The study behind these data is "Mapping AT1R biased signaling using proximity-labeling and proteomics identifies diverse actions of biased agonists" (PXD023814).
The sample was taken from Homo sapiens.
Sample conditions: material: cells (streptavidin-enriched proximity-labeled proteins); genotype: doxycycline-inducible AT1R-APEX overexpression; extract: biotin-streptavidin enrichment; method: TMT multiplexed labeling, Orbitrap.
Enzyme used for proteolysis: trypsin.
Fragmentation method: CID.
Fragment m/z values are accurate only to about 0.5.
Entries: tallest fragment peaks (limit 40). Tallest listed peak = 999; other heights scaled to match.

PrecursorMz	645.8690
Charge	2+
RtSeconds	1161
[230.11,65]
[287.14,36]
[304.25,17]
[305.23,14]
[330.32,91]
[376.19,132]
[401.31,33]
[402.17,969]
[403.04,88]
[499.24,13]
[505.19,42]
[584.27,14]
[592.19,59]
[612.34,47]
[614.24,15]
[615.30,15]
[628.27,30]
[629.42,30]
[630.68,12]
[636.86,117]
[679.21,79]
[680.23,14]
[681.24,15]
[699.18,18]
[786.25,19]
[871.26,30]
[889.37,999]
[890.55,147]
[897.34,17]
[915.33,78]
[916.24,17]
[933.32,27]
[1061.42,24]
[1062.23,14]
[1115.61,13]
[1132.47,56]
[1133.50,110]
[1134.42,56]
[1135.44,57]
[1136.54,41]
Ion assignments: 376.19 (y1), 505.19 (y2), 592.19 (y3), 679.21 (y4), 889.37 (y6), 287.14 (b1), 402.17 (b2), 612.34 (b4), 915.33 (b7), 871.26 (y6-H2O), 681.24 (b5-H2O), 897.34 (b7-H2O), 636.86 (prec-H2O++), 403.04 (b2 isotope), 680.23 (y4 isotope), 890.55 (y6 isotope), 916.24 (b7 isotope)
Best match: [TMT6plex]-GDPLSSEK[TMT6plex] (confidence 99%)
Elemental formula: C50[13C]8H97N11[15N]2O19 | Monoisotopic mass: 1289.7233 Da | Precursor mass error: +0.1 ppm | Matched intensity: 79% | Bonds covered: 6 of 7 | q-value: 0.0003 | Protein match: G protein-regulated inducer of neurite outgrowth 1 (GPRIN1, Q7Z2K8) | Residues: 519-526 | Species: Homo sapiens | Order taken from the database: P3-L4